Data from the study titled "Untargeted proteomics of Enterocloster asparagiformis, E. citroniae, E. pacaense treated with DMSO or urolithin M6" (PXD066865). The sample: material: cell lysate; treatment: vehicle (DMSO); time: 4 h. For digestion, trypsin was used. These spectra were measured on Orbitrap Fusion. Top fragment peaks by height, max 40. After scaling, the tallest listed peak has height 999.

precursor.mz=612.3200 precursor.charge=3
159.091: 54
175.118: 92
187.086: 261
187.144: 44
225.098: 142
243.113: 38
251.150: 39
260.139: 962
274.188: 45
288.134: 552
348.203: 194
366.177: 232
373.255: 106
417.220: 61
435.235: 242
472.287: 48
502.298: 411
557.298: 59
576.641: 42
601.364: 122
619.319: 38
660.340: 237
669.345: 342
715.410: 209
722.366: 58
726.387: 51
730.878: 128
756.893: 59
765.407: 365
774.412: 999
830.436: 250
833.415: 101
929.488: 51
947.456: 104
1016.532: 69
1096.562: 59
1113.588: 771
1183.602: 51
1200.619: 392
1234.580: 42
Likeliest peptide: TWPLHSPSVDNVEVVR
Confidence: 99%
Modified residues: none
Elemental formula: C82H127N23O25
Cleavages seen: 12 of 15
Neutral mass: 1833.938 Da
Residues the ladder does not order: T1-W2, P3-L4, S8-V9
Interpreted peaks:
159.091: 54 <immonium W>
175.118: 92 <y1>
187.086: 261 <?>
187.144: 44 <?>
225.098: 142 <int. HS>
243.113: 38 <?>
251.150: 39 <int. LH>
260.139: 962 <a2>
274.188: 45 <y2>
288.134: 552 <b2>
348.203: 194 <int. PLH>
366.177: 232 <?>
373.255: 106 <y3>
417.220: 61 <?>
435.235: 242 <int. PLHS>
472.287: 48 <?>
502.298: 411 <y4>
557.298: 59 <y10 2+>
576.641: 42 <?>
601.364: 122 <y5>
619.319: 38 <int. PLHSPS>
660.340: 237 <y12-H2O 2+>
669.345: 342 <y12 2+>
715.410: 209 <y6>
722.366: 58 <b6>
726.387: 51 <?>
730.878: 128 <?>
756.893: 59 <?>
765.407: 365 <y14-H2O 2+>
774.412: 999 <y14 2+>
830.436: 250 <y7>
833.415: 101 <?>
929.488: 51 <?>
947.456: 104 <?>
1016.532: 69 <y9>
1096.562: 59 <y10-NH3>
1113.588: 771 <y10>
1183.602: 51 <y11-NH3>
1200.619: 392 <y11>
1234.580: 42 <b11>